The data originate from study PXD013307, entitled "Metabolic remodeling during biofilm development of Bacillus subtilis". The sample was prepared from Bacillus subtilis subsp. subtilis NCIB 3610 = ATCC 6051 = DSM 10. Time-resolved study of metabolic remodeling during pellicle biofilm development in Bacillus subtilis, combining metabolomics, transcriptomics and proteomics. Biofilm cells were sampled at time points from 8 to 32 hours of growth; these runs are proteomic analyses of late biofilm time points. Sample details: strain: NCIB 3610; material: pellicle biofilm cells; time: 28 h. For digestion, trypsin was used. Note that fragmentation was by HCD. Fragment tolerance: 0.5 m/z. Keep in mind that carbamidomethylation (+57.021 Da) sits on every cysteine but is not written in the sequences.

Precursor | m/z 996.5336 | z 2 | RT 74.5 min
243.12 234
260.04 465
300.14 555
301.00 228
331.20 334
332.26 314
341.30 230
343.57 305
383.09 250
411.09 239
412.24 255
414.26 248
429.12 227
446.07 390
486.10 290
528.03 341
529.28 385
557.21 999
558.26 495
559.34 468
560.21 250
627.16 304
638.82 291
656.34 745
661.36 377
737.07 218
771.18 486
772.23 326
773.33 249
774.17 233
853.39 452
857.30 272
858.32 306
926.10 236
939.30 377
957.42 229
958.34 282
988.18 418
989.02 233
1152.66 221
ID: DATK[Butyryl]AVDSVFDTILDALK
Confidence: 30%
Alternatives: nothing close
Neutral mass: 1991.053 Da
Assigned peaks: 557.21 [b5]; 656.34 [b6]; 558.26 [b5 iso1]; 771.18 [b7]; 260.04 [y2 or a3]; 853.39 [y15 2+]; 446.07 [y4]; 939.30 [y17 2+ or b9-H2O]; 331.20 [y3]; 858.32 [b8]; 486.10 [b4]; 243.12 [y2-NH3]; 957.42 [b9]; 429.12 [y4-NH3]